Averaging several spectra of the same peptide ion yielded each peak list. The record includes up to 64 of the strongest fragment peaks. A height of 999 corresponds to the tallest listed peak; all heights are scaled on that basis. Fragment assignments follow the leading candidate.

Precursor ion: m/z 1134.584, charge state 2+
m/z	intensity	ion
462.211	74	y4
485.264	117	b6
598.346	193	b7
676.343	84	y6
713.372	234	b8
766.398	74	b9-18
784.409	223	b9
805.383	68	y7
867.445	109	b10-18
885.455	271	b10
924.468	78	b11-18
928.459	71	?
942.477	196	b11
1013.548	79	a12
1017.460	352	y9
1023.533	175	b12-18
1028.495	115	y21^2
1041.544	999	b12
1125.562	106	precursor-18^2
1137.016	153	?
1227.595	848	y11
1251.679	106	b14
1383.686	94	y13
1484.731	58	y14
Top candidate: LVGGSALDATGVPLPDETLDEAK (99%)
Formula: C98H162N24O37 | Calculated mass: 2267.1533 Da | Backbone bonds with an ion: 12 of 22 | Residues the ladder does not order: L1-V2, G3-A6, P13-L14, P15-D16, T18-L19, D20-K23

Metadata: Source organism: Zea mays. Fragmentation type: CID.